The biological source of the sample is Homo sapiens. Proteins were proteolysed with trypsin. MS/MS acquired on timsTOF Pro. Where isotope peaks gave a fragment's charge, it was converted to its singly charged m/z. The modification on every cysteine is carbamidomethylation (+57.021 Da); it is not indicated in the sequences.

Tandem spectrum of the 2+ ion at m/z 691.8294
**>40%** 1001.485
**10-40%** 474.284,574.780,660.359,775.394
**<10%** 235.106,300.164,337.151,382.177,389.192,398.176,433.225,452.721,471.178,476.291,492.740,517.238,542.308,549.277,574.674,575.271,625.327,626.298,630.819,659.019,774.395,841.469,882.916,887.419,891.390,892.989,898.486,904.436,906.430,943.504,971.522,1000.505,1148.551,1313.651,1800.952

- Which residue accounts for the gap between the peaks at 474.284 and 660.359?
  The two peaks differ by 186.075; this matches tryptophan (W), residue mass 186.079.

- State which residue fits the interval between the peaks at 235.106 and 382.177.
  Gap 147.071: phenylalanine (F), residue mass 147.068.

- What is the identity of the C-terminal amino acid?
  R, arginine.

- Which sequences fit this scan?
  1. SFFPEN(+0.98)WLWR (99%)

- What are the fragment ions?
  235.106 = b2, 382.177 = b3, 452.721 = y6^2, 474.284 = y3, 492.740 = y7-NH3^2, 574.780 = y8^2, 660.359 = y4, 775.394 = y5, 887.419 = y6-NH3, 904.436 = y6, 1001.485 = y7, 1148.551 = y8

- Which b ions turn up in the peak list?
  b2 and b3.

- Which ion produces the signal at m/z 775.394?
  The peak at m/z 775.394 is the ion y5, which here means the last 5 residues (NWLWR), charge 1+.